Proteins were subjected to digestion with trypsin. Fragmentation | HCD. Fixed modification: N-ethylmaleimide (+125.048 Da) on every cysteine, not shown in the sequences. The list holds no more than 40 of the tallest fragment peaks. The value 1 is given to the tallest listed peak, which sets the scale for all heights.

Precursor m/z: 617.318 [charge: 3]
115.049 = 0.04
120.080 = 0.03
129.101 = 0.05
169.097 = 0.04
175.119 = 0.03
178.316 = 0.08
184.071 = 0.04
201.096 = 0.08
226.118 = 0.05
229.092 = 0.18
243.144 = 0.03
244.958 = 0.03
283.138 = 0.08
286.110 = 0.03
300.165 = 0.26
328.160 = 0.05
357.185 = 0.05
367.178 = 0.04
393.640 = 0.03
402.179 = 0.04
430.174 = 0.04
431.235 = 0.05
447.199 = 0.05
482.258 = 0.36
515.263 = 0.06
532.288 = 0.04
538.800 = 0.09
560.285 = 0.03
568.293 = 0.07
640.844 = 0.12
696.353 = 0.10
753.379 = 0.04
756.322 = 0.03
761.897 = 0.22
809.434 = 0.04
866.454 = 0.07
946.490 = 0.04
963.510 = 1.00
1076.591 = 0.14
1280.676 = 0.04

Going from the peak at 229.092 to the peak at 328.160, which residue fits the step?
That is a gap of 99.068, so it matches valine (V) (residue mass 99.068).

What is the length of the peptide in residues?
It has 19 residues.

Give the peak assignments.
[(175.119, "y1 +R"), (431.235, "y3 +QQ"), (568.293, "y4 +H"), (696.353, "y5 +Q"), (809.434, "y6 +L"), (866.454, "y7 +G"), (963.510, "y8 +P"), (482.258, "y8 2+"), (1076.591, "y9 +L"), (538.800, "y9 2+"), (1280.676, "y11 +GF"), (640.844, "y11 2+"), (761.897, "y14 2+ +GGQ"), (115.049, "b2 +GG"), (229.092, "b4 +GG"), (328.160, "b5 +V"), (946.490, "y8-NH3"), (753.379, "y14-NH3 2+"), (201.096, "a4"), (300.165, "a5"), (120.080, "F immonium")]

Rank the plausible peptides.
* GGGGVGGQGFLPGLQHQQR (99%)

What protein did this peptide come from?
Polyadenylation factor subunit 2 (FGENESH: predicted gene_7.24, A0A0K3CFR4, Rhodotorula toruloides), residues 446 to 464.

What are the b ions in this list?
b2, b4 and b5.

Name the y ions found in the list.
y1, y3, y4, y5, y6, y7, y8, y9, y11 and y14.